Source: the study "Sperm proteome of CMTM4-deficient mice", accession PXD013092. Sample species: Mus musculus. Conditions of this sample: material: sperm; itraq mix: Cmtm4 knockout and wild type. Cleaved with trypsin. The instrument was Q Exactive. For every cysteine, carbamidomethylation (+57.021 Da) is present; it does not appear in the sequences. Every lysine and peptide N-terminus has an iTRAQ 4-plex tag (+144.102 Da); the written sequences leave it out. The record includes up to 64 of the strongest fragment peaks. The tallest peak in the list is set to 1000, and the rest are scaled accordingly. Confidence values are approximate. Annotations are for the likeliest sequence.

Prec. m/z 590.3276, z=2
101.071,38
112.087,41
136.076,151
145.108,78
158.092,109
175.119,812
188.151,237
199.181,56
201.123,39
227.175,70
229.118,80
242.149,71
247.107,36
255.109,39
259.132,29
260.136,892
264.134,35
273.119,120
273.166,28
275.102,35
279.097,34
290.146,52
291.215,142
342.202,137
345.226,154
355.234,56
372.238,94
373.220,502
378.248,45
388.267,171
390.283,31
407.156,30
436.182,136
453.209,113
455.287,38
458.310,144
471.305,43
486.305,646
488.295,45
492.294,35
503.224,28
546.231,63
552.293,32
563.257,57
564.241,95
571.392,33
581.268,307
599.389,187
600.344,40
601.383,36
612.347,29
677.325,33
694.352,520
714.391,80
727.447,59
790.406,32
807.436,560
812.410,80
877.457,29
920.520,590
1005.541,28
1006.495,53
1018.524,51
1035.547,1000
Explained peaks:
101.071,Q immonium
112.087,R-NH3 immonium
136.076,Y immonium
145.108,tag ion
158.092,y1-NH3
175.119,y1
199.181,internal IL-CO
227.175,internal IL
242.149,internal IQ
260.136,b1
273.119,y2-NH3
279.097,internal YD
290.146,y2
345.226,a2
355.234,internal LIQ
373.220,b2
407.156,internal QYD
436.182,y3-NH3
453.209,y3
458.310,a3
486.305,b3
563.257,y4-H2O
564.241,y4-NH3
571.392,a4
581.268,y4
599.389,b4
677.325,y5-NH3
694.352,y5
727.447,b5
790.406,y6-NH3
807.436,y6
920.520,y7
1005.541,b7
Match: DILIQYDR
Match probability: 99%
Alternatives: none
Calculated monoisotopic mass: 1178.6417 Da
Precursor mass error: -0.9 ppm
Matched intensity: 70%
Backbone bonds with an ion: 7 of 7
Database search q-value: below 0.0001
Taxon: Mus musculus
Residues whose order the peaks leave open: none